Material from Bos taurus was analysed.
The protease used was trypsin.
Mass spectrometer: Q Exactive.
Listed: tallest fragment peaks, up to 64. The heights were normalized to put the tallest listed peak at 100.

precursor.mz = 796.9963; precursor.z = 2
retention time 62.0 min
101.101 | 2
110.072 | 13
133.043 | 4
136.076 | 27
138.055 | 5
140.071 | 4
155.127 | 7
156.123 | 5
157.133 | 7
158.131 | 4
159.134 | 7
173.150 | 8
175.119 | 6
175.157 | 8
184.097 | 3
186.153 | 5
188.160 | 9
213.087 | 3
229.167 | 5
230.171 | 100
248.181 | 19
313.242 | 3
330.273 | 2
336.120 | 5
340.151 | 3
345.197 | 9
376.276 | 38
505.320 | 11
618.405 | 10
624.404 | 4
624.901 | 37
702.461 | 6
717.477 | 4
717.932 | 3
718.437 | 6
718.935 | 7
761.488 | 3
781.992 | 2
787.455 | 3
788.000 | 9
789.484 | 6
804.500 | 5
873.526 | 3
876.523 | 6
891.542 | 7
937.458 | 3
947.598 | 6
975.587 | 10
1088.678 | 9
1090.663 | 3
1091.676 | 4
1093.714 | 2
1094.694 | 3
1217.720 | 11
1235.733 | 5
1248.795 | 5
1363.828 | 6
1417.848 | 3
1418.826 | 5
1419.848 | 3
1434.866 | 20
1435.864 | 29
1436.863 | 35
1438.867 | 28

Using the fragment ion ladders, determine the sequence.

For the precursor at m/z 796.9963 in charge state 2+, the neutral mass is 1591.978 Da.

The y series goes from the C-terminus, and its starting value is water plus a proton (19.018):
y1 376.276: +357.258 = K(+229.16)
y2 505.320: +129.044 = E
y3 618.405: +113.085 = L/I
y4 717.477: +99.072 = V
y5 804.500: +87.023 = S
y6 891.542: +87.042 = S
y7 1248.795: +357.253 = K(+229.16)
Going from the last y ion to the whole peptide (MH+): 344.19 = D with the terminal +229.16

b series, read from the N-terminus, starting from a proton (1.007):
b1 345.197: +344.190 = D with the terminal +229.16
b2 702.461: +357.264 = K(+229.16)
b3 789.484: +87.023 = S
b4 876.523: +87.039 = S
b5 975.587: +99.064 = V
b6 1088.678: +113.091 = L/I
b7 1217.720: +129.042 = E
Final b -> MH+ less water: 357.25 = K(+229.16)

Match: [+229.1629]-DK[+229.1629]SSVLEK[+229.1629], calculated mass 1591.975 Da. The ladders do not distinguish L from I.

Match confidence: very strong
Annotated peaks:
  230.171 cleaved tag
  345.197 b1
  376.276 y1
  505.320 y2
  618.405 y3
  624.901 y7²⁺
  702.461 b2
  717.477 y4
  761.488 a3
  788.000 parent-H2O²⁺
  789.484 b3
  804.500 y5
  873.526 y6-H2O
  876.523 b4
  891.542 y6
  947.598 a5
  975.587 b5
  1088.678 b6
  1217.720 b7
  1248.795 y7